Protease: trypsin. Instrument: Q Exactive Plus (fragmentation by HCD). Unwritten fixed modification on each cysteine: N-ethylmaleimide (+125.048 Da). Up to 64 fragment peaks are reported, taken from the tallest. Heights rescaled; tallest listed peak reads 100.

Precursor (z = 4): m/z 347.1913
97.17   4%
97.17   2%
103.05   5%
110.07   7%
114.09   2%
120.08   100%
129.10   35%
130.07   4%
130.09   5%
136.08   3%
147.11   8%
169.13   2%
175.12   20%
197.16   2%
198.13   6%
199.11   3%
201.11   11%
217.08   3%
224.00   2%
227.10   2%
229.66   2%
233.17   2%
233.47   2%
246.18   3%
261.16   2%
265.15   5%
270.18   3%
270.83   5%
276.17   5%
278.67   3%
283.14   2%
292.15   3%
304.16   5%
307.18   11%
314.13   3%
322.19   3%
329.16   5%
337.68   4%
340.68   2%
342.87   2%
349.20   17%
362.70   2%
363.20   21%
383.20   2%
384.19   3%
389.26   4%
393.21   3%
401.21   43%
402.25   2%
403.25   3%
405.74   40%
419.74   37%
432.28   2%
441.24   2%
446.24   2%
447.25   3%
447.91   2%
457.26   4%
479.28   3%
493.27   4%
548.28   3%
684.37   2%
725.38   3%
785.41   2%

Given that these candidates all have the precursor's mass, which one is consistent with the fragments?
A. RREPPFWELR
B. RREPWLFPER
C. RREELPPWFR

Selected: B, RREPWLFPER. Totals of matched b and y ions: 1 for A, 9 for B and 3 for C.

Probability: 99%
Annotation:
175.12 → y1+
304.16 → y2+
401.21 → y3+
201.11 → y3++
548.28 → y4+
725.38 → b5+
363.20 → b5++
419.74 → b6++
493.27 → b7++
383.20 → y3-H2O+
384.19 → y3-NH3+
199.11 → int. EP-CO
227.10 → int. EP
233.17 → int. LF-CO
261.16 → int. LF
120.08 → Imm-F
Probable second peptide in the scan: FKLPTDLKTDHSVVK [z=5] - y1+ 147.11, y2+ 246.18, b2+ 276.17, b3+ 389.26, y4+ 432.28, y6+ 684.37, y7+ 785.41